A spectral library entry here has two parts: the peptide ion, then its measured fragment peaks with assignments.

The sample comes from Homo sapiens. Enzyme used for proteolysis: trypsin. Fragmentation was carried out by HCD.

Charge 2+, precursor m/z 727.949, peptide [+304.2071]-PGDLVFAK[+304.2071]
110.072/0.032|120.081/0.048 <F immonium>|136.076/0.020|143.864/0.018
144.421/0.019|155.081/0.021|175.158/0.017|179.171/0.027
227.756/0.019|230.172/0.260|232.179/0.068|233.181/0.114
270.108/0.051|305.216/0.292 <whole tag>|355.198/0.020|374.276/0.020 <a1>
383.192/0.056|388.289/0.057|451.322/0.401 <y1>|459.291/0.077 <b2>
476.317/0.018|477.301/0.020|482.261/0.032|502.332/0.020
522.359/0.392 <y2>|573.315/0.027|574.317/1.000 <b3>|629.335/0.020
631.350/0.020|659.406/0.074 <a4>|668.424/0.017|669.427/0.672 <y3>
687.401/0.615 <b4>|718.944/0.029 <parent-H2O++>|721.441/0.019|758.475/0.153 <a5>
768.496/0.267 <y4>|786.469/0.727 <b5>|881.579/0.281 <y5>|905.544/0.083 <a6>
933.538/0.362 <b6>|976.578/0.019 <a7>|990.541/0.026|996.605/0.049 <y6>
1004.575/0.214 <b7>|1022.585/0.044|1053.626/0.051 <y7>|1061.581/0.021
1070.600/0.023|1132.630/0.022|1150.680/0.163|1207.701/0.019
1222.716/0.048|1225.723/0.091|1275.739/0.024|1276.732/0.040
1279.752/0.029|1281.754/0.036|1292.763/0.129|1293.754/0.380
1294.751/0.467|1297.761/0.290|1298.764/0.330|1299.767/0.421
Reliability: confident, 99%

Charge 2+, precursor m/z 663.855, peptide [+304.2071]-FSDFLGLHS
110.071/1.000 <H immonium>|111.068/0.025|115.945/0.021|116.070/0.025
117.513/0.021|120.081/0.127 <F immonium>|138.066/0.039|139.901/0.019
156.077/0.058|166.061/0.023|175.119/0.075|203.368/0.020
210.936/0.022|225.098/0.213 <y2-H2O>|227.746/0.084|229.130/0.026
243.109/0.360 <y2>|251.150/0.033 <int LH>|281.654/0.024|305.216/0.065 <whole tag>
308.172/0.040 <int GLH>|318.182/0.028 <int FLG>|356.192/0.027 <y3>|378.179/0.024
390.303/0.026|413.216/0.052 <y4>|418.299/0.037|424.289/0.045 <a1>
451.321/0.046|452.285/0.087 <b1>|489.333/0.026|492.039/0.025
539.317/0.027 <b2>|559.355/0.060|560.359/0.080|654.342/0.385 <b3>
768.430/0.034|773.418/0.065 <a4>|801.411/0.280 <b4>|886.500/0.032 <a5>
914.494/0.098 <b5>|971.515/0.441 <b6>|1012.105/0.020|1056.609/0.044 <a7>
1062.521/0.023|1084.602/0.071 <b7>|1164.646/0.028|1165.641/0.100
1166.637/0.107|1168.631/0.038|1169.624/0.064|1170.635/0.075
1172.659/0.034
Reliability: confident, 99%

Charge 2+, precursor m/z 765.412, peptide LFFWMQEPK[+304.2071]
110.071/0.102|120.081/0.419 <F immonium>|136.075/0.071|158.044/0.054
159.091/0.268 <W immonium>|175.086/0.091|175.119/0.043|185.128/0.024
187.086/0.031|201.123/0.022|203.066/0.029|227.751/0.023
230.171/0.059|231.061/0.062|233.165/0.302 <a2>|233.180/0.038
241.082/0.022|256.165/0.046|258.109/0.054 <int QE>|260.106/0.068 <int MQ>
261.159/0.446 <b2>|267.149/0.033 <int FF-CO>|273.072/0.052|274.691/0.034
290.131/0.049 <int WM-CO>|295.144/0.038 <int FF>|299.175/0.035|305.215/0.103 <whole tag>
306.160/0.141 <int FW-CO>|318.126/0.051 <int WM>|323.225/0.028|334.155/0.187 <int FW>
363.206/0.035|376.253/0.042|388.097/0.073|388.289/0.065
389.148/0.033 <int MQE>|408.229/0.114 <b3>|418.299/0.078|446.185/0.033 <int WMQ>
451.321/0.282 <y1>|465.196/0.040 <int FWM>|473.186/0.031|481.222/0.045 <int FFW>
489.337/0.035|501.182/0.067|539.315/0.032|547.372/0.033
548.374/1.000 <y2>|566.311/0.022 <a4>|572.219/0.073|594.305/0.041 <b4>
602.422/0.030|652.400/0.032|659.404/0.128 <y3-H2O>|664.366/0.083
677.415/0.095 <y3>|733.421/0.033|779.340/0.027|787.468/0.045 <y4-H2O>
788.448/0.116 <y4-NH3>|805.476/0.071 <y4>|861.480/0.028|936.515/0.091 <y5>
Reliability: confident, 99%

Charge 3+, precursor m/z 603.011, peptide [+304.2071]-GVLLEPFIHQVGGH
110.071/1.000 <H immonium>|110.076/0.046|115.087/0.056|120.081/0.494 <F immonium>
136.076/0.186|155.092/0.062|156.076/0.381 <y1>|159.091/0.052
169.133/0.042|171.112/0.044|175.118/0.134|213.098/0.062 <y2>
215.139/0.082|217.133/0.172 <int PF-CO>|227.102/0.058 <int EP>|227.752/0.160
229.117/0.043|230.171/0.114|245.128/0.140 <int PF>|266.124/0.142 <int HQ>
270.119/0.112 <y3>|302.063/0.053|305.215/0.220 <whole tag>|317.656/0.064 <y6++>
347.181/0.046|362.235/0.135 <b1>|365.191/0.046 <int HQV>|369.187/0.154 <y4>
379.208/0.068 <int IHQ>|388.289/0.092|390.306/0.042|404.284/0.084
406.263/0.083|418.298/0.235|419.258/0.069|433.308/0.121 <a2>
451.320/0.245|461.304/0.563 <b2>|467.741/0.042|475.320/0.067
479.237/0.109|480.217/0.173 <y5-NH3>|489.336/0.060|490.293/0.098
497.247/0.081 <y5>|517.366/0.156|519.348/0.047|532.340/0.165
546.394/0.072 <a3>|564.405/0.082|574.387/0.938 <b3>|576.370/0.071
623.327/0.068 <int PFIHQ>|634.304/0.222 <y6>|634.365/0.041|645.425/0.132
687.474/0.380 <b4>|717.465/0.045|722.400/0.047 <int PFIHQV>|747.388/0.083 <y7>
758.504/0.045|816.512/0.422 <b5>|991.502/0.136 <y9>|1060.631/0.071 <b7>
Reliability: confident, 99%

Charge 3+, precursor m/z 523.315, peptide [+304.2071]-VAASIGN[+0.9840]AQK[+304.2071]
120.081/0.029|141.066/0.074 <int AS-H2O>|159.076/0.178 <int AS>|173.055/0.079 <int GN[+0.9840]>
173.128/0.074 <int SI-CO>|175.119/0.029|183.076/0.020|186.087/0.021
187.071/0.060 <int N[+0.9840]A>|194.648/0.044|198.087/0.052|200.103/0.030 <int AQ>
201.123/0.030 <int SI>|204.098/0.022|212.103/0.027|216.098/0.061
226.081/0.027|226.165/0.051 <y1++>|230.172/0.089|237.087/0.022
243.109/0.031|244.092/0.053 <int GN[+0.9840]A>|258.145/0.019 <int SIG>|261.119/0.027
281.188/0.203|281.679/0.165 <y2-NH3++>|286.139/0.021 <int IGN[+0.9840]>|290.194/0.047 <y2++>
305.215/0.145 <whole tag>|308.193/0.065|317.198/0.050 <y3-NH3++>|350.739/0.041
376.289/0.096 <a1>|388.289/0.066|404.284/0.328 <b1>|450.318/0.025
451.321/0.758 <y1>|475.321/0.328 <b2>|515.351/0.023|518.363/0.037 <a3>
546.358/0.531 <b3>|561.368/0.067 <y2-H2O>|562.352/0.288 <y2-NH3>|579.379/0.429 <y2>
605.395/0.105 <a4>|610.351/0.023|615.379/0.524 <b4-H2O>|632.389/0.034
633.389/1.000 <b4>|644.392/0.025|650.415/0.130 <y3>|718.477/0.050 <a5>
728.463/0.071 <b5-H2O>|746.472/0.075 <b5>|765.441/0.063 <y4>|803.494/0.129 <b6>
804.455/0.029|805.437/0.026 <y5-NH3>|822.464/0.133 <y5>|888.446/0.044
889.449/0.066|890.453/0.071|918.525/0.078 <b7>|989.554/0.021 <b8>
Reliability: confident, 99%

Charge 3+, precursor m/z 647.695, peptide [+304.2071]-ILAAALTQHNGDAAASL
110.071/0.890 <H immonium>|120.081/0.849|136.075/0.669|159.076/0.136 <int AS>
159.091/0.555|173.128/0.355|175.119/0.164|183.113/0.128
183.149/0.084|185.092/0.085|201.123/0.279 <y2-H2O>|219.134/0.612 <y2>
227.754/0.089|230.170/0.187|233.181/0.091|294.144/0.128
305.215/0.308 <whole tag>|323.225/0.086|337.233/0.159|388.289/0.103
390.304/0.084 <a1>|402.245/0.096|404.285/0.105|406.263/0.260
418.299/0.382 <b1>|424.155/0.139 <int HNGD>|434.257/0.227|451.321/0.559
495.192/0.097|506.327/0.113|507.273/0.103|516.312/0.130
531.383/0.222 <b2>|534.323/0.680|535.310/0.193|550.391/0.198
564.406/0.092|597.321/0.197|602.419/0.279 <b3>|606.343/0.355
612.374/0.170 <b9++>|619.416/0.214|651.436/0.087|669.394/0.200 <b10++>
673.459/0.339 <b4>|677.377/0.269|680.360/0.084|705.411/0.217
744.492/0.536 <b5>|746.907/0.257 <b12-NH3++>|755.420/1.000 <b12++>|777.444/0.083
782.426/0.151 <b13-NH3++>|790.937/0.504 <b13++>|826.456/0.143 <b14++>|827.415/0.100
833.469/0.268|840.442/0.319|857.573/0.220 <b6>|940.613/0.092 <b7-H2O>
954.532/0.124|958.629/0.155 <b7>|1068.672/0.100 <b8-H2O>|1086.688/0.115 <b8>
Reliability: confident, 99%